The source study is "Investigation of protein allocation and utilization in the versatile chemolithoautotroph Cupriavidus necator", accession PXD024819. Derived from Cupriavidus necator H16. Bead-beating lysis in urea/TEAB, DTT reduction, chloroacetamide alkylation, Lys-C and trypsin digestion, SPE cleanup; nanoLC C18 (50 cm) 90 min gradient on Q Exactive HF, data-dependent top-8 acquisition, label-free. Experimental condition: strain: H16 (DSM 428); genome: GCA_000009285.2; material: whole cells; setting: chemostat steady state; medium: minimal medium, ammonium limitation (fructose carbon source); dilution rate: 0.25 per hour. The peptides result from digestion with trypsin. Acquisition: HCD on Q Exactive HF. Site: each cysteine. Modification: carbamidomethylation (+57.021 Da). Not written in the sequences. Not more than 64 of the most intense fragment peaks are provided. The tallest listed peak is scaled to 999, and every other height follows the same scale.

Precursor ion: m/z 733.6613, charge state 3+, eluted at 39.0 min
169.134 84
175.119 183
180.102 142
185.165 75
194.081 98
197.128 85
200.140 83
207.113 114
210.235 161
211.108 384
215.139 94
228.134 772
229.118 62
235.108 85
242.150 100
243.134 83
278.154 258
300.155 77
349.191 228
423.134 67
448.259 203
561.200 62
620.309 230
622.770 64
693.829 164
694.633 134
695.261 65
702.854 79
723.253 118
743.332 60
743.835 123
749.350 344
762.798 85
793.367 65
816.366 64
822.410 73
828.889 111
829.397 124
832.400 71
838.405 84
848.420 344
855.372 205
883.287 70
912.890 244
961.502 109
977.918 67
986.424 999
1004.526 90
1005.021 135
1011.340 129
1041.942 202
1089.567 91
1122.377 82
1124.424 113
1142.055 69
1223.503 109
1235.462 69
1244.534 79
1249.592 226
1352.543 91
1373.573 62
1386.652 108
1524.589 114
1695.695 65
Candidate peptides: {"VQFDCYHCQIVEGDVAMK": 0.99}
Molecular formula: C94H143N25O30S3 | Theoretical neutral mass: 2197.9595 Da | Backbone bonds with an ion: 13 of 17 | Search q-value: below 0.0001 | Taxon: Cupriavidus necator | Observed mass: 2197.962 Da
Identified fragments: y2 (278.15), y3 (349.19), y4 (448.26), y6 (620.31), y7 (749.35), y8 (848.42), y9 (961.50), y10 (1089.57), y11 (1249.59), y12 (1386.65), y12^2 (693.83), y14^2 (855.37), y15^2 (912.89), y16^2 (986.42), b2 (228.13), y16-17^2 (977.92), y17-17^2 (1041.94), b2-17 (211.11), a2 (200.14), internal-VE (229.12), internal-QI (242.15), internal-FDC (423.13)